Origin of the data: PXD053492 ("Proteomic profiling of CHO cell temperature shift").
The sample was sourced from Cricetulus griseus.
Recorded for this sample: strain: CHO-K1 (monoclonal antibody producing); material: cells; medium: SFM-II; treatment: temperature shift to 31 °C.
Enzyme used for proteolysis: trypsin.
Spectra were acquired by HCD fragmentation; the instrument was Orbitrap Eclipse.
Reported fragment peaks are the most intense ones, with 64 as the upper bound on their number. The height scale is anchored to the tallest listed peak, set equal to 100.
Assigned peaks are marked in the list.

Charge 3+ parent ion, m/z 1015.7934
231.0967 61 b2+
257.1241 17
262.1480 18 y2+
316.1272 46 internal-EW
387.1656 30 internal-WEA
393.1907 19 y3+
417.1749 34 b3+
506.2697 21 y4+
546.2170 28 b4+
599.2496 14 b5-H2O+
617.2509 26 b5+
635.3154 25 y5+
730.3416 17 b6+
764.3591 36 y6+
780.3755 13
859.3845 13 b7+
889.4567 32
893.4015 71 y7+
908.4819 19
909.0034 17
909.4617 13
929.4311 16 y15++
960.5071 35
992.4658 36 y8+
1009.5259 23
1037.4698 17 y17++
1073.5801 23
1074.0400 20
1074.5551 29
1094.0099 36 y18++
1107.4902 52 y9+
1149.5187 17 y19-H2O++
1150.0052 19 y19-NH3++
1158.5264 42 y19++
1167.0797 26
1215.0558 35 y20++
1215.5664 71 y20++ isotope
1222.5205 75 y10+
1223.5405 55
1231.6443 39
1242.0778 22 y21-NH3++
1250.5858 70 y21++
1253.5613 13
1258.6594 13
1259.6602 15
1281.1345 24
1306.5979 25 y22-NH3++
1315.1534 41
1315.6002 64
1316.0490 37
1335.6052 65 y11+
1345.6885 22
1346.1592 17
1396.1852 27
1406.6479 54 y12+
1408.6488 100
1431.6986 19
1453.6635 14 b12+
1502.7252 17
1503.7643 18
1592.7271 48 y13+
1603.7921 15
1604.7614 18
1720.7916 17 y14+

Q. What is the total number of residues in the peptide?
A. It contains 25 residues.

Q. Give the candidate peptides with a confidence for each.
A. TEWEALELTDHQWALDDVEEELMSR
P(correct): 0.99
Probably mixed in: LISLTDENALAGNEELTVK/2 at m/z 1015.53, with y8+ 889.46, y10+ 1073.58, y12+ 1258.66, y14+ 1502.73